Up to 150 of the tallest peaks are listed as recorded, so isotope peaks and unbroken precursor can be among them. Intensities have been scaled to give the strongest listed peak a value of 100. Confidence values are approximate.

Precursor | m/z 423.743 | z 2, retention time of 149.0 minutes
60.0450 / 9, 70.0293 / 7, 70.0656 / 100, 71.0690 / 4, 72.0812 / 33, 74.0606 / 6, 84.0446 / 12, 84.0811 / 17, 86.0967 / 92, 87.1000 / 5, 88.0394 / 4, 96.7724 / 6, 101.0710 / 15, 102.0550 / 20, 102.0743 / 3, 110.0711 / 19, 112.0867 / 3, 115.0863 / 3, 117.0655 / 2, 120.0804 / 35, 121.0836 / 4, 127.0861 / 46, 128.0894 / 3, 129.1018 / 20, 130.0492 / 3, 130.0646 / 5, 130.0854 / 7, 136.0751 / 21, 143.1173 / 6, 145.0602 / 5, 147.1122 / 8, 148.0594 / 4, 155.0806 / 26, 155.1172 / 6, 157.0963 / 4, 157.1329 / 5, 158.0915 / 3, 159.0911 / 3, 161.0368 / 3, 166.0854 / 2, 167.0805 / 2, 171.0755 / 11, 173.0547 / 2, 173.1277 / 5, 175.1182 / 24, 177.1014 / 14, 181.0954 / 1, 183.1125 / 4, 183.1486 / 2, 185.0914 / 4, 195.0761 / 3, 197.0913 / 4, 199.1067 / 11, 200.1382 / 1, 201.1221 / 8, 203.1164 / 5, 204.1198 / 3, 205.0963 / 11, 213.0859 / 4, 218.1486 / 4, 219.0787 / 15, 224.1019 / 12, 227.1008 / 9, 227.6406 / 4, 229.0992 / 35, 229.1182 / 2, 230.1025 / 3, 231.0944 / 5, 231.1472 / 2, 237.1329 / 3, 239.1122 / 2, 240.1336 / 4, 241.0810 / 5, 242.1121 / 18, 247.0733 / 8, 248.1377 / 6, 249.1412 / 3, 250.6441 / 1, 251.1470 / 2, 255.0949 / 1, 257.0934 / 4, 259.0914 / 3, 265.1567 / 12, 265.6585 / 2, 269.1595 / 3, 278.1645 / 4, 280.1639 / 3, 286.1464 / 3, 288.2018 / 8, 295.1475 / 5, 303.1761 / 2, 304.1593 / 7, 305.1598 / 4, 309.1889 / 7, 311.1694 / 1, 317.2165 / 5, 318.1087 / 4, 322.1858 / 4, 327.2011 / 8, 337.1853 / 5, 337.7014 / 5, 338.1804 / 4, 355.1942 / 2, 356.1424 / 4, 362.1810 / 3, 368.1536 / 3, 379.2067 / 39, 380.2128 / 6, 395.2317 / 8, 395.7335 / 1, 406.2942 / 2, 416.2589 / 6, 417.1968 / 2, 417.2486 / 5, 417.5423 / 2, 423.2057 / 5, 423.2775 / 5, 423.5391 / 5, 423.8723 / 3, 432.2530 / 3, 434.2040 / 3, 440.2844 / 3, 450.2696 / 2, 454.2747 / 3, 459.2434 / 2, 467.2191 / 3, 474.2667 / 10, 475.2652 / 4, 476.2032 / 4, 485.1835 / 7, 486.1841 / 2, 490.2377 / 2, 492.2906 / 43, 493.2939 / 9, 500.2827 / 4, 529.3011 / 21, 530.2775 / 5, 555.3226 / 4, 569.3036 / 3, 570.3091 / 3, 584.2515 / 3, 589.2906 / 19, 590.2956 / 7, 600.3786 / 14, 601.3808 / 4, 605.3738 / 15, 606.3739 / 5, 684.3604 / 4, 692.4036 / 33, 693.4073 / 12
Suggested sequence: GPSLLGFR (prob. 0.99)
Matched intensity: 49%
Cleavages seen: 7 of 7
Cleavage: one end was not made by the enzyme
Residues the ladder does not order: none
Assignments: 70.0656 -> imm(P) | 86.0967 -> imm(L/I) | 127.0861 -> a2 | 492.2906 -> y4 | 379.2067 -> y3 | 120.0804 -> imm(F) | 692.4036 -> y6 | 155.0806 -> b2 | 175.1182 -> y1 | 242.1121 -> b3 | 605.3738 -> y5 | 177.1014 -> int GF-CO | 224.1019 -> b3-H2O | 693.4073 -> y6 isotope | 205.0963 -> int GF | 60.0450 -> imm(S) | 493.2939 -> y4 isotope | 201.1221 -> int SL | 395.2317 -> y7^2 | 327.2011 -> a4 | 380.2128 -> y3 isotope | 337.1853 -> b4-H2O | 87.1000 -> imm(L/I) isotope | 173.1277 -> int SL-CO | 337.7014 -> y6-H2O^2 | 606.3739 -> y5 isotope | 121.0836 -> imm(F) isotope | 183.1125 -> int SL-H2O | 71.0690 -> imm(P) isotope | 157.0963 -> int PS-CO | 322.1858 -> y2 | 185.0914 -> int PS | 158.0915 -> y1-NH3 | 112.0867 -> imm(R-NH3) | 362.1810 -> y3-NH3 | 128.0894 -> a2 isotope | 167.0805 -> int PS-H2O | 355.1942 -> b4 | 450.2696 -> b5-H2O | 395.7335 -> y7^2 isotope

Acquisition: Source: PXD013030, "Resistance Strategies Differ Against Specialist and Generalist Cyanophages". Recorded for this sample: organism: Synechococcus; treatment: cyanophage infection. The peptides result from digestion with trypsin. Tandem mass spectra were obtained on Q Exactive by means of HCD fragmentation.